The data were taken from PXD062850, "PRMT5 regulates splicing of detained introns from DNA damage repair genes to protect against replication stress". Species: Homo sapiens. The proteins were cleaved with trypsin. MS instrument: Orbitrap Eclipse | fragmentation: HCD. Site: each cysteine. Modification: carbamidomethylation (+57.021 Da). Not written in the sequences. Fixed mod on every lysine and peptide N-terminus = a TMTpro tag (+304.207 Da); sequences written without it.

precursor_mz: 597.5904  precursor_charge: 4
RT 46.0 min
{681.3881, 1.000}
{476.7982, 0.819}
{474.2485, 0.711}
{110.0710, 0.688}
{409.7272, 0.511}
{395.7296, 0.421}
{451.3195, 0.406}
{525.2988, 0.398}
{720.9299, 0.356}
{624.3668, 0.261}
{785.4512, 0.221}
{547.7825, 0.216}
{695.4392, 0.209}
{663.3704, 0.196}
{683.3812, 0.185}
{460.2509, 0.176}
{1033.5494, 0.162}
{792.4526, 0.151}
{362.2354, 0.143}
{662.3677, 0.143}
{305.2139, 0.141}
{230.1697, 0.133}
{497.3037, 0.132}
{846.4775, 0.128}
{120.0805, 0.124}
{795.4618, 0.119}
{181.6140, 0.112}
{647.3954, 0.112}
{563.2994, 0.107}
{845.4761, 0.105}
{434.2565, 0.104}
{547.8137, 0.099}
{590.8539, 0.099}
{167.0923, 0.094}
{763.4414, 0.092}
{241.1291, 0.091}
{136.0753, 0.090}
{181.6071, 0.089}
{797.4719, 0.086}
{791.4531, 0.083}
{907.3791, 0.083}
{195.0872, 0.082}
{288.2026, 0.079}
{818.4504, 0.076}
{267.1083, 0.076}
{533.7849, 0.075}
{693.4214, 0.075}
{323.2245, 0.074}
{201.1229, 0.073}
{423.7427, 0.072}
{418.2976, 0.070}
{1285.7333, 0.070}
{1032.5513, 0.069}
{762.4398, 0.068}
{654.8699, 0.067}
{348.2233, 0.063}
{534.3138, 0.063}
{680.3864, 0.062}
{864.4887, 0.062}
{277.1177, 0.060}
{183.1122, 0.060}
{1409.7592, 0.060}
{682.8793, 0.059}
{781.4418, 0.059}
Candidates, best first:
1. GYVGHEFILDTRPFK: 99%
Mods: only the fixed ones | Molecular formula: C100[13C]14H173N23[15N]4O28 | Mass error: +1.3 ppm | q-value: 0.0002 | Source protein: Glycine dehydrogenase (decarboxylating), mitochondrial (GLDC, P23378) | Position in protein: 857-871 | Taxon: Homo sapiens | Neutral mass: 2386.332 Da | Residues the ladder does not order: T11-R12, P13-F14
Explained peaks: y1 at 451.3195, y3 at 695.4392, y3++ at 348.2233, y5++ at 476.7982, y6++ at 534.3138, y7++ at 590.8539, y8++ at 647.3954, y9++ at 720.9299, y10++ at 785.4512, b1 at 362.2354, b2 at 525.2988, b3 at 624.3668, b4 at 681.3881, b5 at 818.4504, b5++ at 409.7272, b6++ at 474.2485, b7++ at 547.7825, a2 at 497.3037, int GH-CO at 167.0923, int GH at 195.0872, int HE at 267.1083, int EF at 277.1177, H immonium at 110.0710, F immonium at 120.0805, Y immonium at 136.0753, cleaved tag at 305.2139